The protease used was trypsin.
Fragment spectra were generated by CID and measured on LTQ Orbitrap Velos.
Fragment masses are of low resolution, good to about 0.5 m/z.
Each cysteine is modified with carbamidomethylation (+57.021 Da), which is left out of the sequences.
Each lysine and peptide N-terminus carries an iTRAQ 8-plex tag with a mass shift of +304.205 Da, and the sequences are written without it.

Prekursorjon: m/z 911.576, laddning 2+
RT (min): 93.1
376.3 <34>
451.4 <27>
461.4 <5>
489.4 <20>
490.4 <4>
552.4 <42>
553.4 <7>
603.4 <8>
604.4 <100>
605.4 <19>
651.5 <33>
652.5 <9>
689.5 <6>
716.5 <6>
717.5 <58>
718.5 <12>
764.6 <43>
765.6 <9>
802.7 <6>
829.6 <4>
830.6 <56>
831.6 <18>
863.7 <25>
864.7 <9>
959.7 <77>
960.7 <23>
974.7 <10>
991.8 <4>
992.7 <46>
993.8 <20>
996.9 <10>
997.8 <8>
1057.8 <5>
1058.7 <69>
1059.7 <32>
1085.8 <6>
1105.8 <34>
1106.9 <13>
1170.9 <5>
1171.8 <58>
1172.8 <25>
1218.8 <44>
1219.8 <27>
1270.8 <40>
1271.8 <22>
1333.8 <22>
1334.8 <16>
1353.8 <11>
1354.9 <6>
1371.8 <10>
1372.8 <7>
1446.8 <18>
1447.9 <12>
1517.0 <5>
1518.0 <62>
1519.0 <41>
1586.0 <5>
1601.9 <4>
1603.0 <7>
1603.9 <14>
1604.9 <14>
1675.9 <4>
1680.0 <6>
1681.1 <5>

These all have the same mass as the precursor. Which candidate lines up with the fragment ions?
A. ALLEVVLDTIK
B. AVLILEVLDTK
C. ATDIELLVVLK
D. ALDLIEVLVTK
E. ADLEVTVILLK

Answer: D, ALDLIEVLVTK. b and y ions matched: 8 for A, 6 for B, 4 for C, 20 for D and 6 for E.

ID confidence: very strong, 99%
Assignments:
ion	m/z
b3	604.4
b6	959.7
b7	1058.7
b8	1171.8
b4	717.5
b5	830.6
y6	992.7
y8	1218.8
y4	764.6
y2	552.4
b9	1270.8
b1	376.3
y7	1105.8
y3	651.5
b7 iso1	1059.7
y1	451.4
y8 iso1	1219.8
y5	863.7
b8 iso1	1172.8
b6 iso1	960.7
b9 iso1	1271.8
y9	1333.8
b2	489.4
y6 iso1	993.8
b3 iso1	605.4
b5 iso1	831.6
y9 iso1	1334.8
y7 iso1	1106.9
b4 iso1	718.5
b10-H2O	1353.8
y6-H2O	974.7
b10	1371.8
y4 iso1	765.6
y3 iso1	652.5
y5 iso1	864.7
b10 iso1	1372.8
a4	689.5
a5	802.7
a2	461.4
b2 iso1	490.4